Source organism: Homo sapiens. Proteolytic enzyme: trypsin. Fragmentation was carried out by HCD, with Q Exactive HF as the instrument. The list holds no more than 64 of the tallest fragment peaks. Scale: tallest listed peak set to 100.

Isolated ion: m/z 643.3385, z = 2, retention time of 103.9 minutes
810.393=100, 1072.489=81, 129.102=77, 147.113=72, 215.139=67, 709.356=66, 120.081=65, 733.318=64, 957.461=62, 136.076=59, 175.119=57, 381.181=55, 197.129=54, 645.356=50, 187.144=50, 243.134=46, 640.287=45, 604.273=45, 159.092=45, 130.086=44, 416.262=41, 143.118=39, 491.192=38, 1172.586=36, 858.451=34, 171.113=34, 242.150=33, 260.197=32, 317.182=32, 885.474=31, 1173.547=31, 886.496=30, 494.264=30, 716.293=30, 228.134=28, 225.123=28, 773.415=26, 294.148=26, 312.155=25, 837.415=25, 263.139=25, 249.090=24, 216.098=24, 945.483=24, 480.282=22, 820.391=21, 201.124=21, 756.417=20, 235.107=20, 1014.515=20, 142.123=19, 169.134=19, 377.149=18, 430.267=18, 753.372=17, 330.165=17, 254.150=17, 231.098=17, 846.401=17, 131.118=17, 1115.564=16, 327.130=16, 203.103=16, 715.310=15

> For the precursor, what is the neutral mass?
Mass (neutral) 1284.662 Da, computed as (m/z − 1.00728) × 2.

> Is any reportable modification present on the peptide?
No.

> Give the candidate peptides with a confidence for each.
LGTEELYGYLK, probability 0.99

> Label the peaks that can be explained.
129.102,y1-H2O
130.086,y1-NH3
136.076,Y immonium
143.118,a2
147.113,y1
171.113,b2
254.150,b3-H2O
260.197,y2
480.282,y4
885.474,y7
1014.515,y8
1115.564,y9
1172.586,y10

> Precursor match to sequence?
Taking 643.3374 as the calculated m/z, the error equals +1.8 ppm.

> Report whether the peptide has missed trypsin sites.
No missed cleavages.

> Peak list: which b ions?
b2.

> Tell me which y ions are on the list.
y1, y2, y4, y7, y8, y9 and y10.